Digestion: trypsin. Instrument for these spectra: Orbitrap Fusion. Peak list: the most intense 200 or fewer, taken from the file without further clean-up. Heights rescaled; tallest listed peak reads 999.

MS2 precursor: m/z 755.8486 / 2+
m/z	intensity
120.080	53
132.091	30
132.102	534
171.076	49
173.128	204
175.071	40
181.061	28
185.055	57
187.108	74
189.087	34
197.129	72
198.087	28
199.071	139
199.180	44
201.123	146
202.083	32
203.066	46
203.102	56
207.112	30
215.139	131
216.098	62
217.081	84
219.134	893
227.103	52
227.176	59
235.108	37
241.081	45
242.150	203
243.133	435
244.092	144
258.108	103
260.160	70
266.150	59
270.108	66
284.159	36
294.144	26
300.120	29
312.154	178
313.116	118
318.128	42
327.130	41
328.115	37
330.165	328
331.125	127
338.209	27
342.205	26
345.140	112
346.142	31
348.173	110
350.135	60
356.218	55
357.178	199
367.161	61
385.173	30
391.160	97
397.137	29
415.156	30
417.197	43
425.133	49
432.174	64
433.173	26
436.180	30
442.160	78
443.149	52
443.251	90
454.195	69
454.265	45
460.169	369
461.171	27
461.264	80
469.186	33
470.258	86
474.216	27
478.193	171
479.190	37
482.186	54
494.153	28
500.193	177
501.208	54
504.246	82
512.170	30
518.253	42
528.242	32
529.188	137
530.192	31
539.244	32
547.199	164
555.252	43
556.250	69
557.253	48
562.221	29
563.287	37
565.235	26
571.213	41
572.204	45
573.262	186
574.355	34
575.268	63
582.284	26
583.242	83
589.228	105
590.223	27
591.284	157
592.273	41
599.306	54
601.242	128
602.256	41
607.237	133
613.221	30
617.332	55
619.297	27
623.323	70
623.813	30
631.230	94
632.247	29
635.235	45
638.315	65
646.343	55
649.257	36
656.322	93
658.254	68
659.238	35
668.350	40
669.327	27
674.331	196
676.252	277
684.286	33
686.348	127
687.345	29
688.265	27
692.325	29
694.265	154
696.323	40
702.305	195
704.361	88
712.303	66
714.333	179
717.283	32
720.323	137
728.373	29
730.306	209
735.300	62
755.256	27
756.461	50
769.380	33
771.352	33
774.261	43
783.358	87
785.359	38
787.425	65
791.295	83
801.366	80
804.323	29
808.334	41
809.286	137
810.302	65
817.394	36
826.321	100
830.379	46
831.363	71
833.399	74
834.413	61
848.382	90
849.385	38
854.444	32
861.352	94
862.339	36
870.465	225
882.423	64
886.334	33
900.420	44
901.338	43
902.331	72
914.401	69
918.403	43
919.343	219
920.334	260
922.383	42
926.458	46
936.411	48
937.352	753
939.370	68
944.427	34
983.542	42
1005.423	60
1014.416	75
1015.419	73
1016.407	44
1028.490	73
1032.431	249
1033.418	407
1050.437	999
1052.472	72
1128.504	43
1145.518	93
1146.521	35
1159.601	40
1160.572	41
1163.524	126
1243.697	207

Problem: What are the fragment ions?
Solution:
120.08 → immonium F
132.10 → y1
175.07 → a2
185.06 → b2-H2O
189.09 → ES-CO internal
198.09 → SQ-H2O internal
199.07 → ES-H2O internal
199.18 → II-CO internal
201.12 → y2-H2O
203.07 → b2
207.11 → SF-CO internal
215.14 → IE-CO internal
216.10 → SQ internal
217.08 → ES internal
219.13 → y2
227.18 → II internal
235.11 → SF internal
242.15 → QI internal
243.13 → IE internal
244.09 → DQ internal
258.11 → QE internal
313.12 → b3-H2O
327.13 → SQE-H2O internal
330.17 → y3-H2O
331.13 → b3
338.21 → IIE-H2O internal
345.14 → SQE internal
346.14 → SQE internal isotope
348.17 → y3
350.14 → SFD internal
356.22 → IIE internal
357.18 → DQI internal
391.16 → FDQ internal
432.17 → a4
433.17 → a4 isotope
442.16 → b4-H2O
443.25 → y4-H2O
460.17 → b4
461.17 → b4 isotope
461.26 → y4
470.26 → DQII internal
478.19 → SFDQ internal
504.25 → FDQI internal
529.19 → b5-H2O
530.19 → b5-H2O isotope
547.20 → b5
676.25 → b6-H2O
694.27 → b6
809.29 → b7
919.34 → b8-H2O
920.33 → b8-NH3
937.35 → b8
1032.43 → b9-H2O
1033.42 → b9-NH3
1050.44 → b9
1145.52 → b10-H2O
1146.52 → b10-H2O isotope
1163.52 → b10

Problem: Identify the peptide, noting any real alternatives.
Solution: DSQESFDQIIESL
Certainty: very strong

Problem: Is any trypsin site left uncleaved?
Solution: Missed sites: 0.

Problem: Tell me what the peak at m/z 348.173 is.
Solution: The peak at m/z 348.173 is assigned to y3, which represents the last 3 residues (ESL), charge 1+.

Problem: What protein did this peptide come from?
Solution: Glutamate--tRNA ligase (gltX, A0A0V8RT08), residues 57 to 69; number of other genes with the same peptide: 1.